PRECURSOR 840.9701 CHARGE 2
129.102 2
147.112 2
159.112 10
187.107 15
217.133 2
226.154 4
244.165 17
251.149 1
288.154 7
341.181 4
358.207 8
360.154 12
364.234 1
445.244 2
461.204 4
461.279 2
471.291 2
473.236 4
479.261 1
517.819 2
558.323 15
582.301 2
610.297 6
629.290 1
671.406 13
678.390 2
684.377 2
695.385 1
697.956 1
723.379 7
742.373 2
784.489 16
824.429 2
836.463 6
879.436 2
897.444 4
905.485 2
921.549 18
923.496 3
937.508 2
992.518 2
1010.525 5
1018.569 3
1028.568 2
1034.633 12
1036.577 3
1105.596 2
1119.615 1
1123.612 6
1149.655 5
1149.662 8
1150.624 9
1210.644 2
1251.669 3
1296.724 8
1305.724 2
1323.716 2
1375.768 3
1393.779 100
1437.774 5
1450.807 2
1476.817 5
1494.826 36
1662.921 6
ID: SVTPFDLHLISINPK 99%
Modifications: none
Intensity explained: 86%
Bonds covered: 13 of 14
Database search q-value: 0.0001
Species: Staphylococcus aureus
Fragment assignments: 129.102 (y1-H2O) | 147.112 (y1) | 159.112 (a2) | 187.107 (b2) | 226.154 (y2-H2O) | 244.165 (y2) | 251.149 (internal LH) | 288.154 (b3) | 341.181 (y3-NH3) | 358.207 (y3) | 360.154 (internal PFD) | 364.234 (internal LHL) | 445.244 (internal VTPF) | 461.204 (internal TPFD) | 461.279 (y8++) | 471.291 (y4) | 473.236 (internal PFDL) | 479.261 (internal DLHL) | 517.819 (y9++) | 558.323 (y5) | 610.297 (internal PFDLH) | 629.290 (b6-H2O) | 671.406 (y6) | 723.379 (internal PFDLHL) | 742.373 (b7-H2O) | 784.489 (y7) | 879.436 (b8-H2O) | 897.444 (b8) | 921.549 (y8) | 992.518 (b9-H2O) | 1010.525 (b9) | 1034.633 (y9) | 1105.596 (b10-H2O) | 1123.612 (b10) | 1149.662 (y10) | 1210.644 (b11) | 1296.724 (y11) | 1305.724 (b12-H2O) | 1323.716 (b12) | 1375.768 (y12-H2O) | 1393.779 (y12) | 1437.774 (b13) | 1476.817 (y13-H2O) | 1494.826 (y13)

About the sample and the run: This one is from Staphylococcus aureus. The study asks how host-mediated stress (acidic pH, neutrophils, murine abscesses) and antibiotic treatment promote antibiotic-tolerant persisters in Staphylococcus aureus. Proteomics of insoluble protein fractions was used to link protein aggregation with dormancy and regrowth. Digestion: trypsin. For these measurements the instrument was Q Exactive.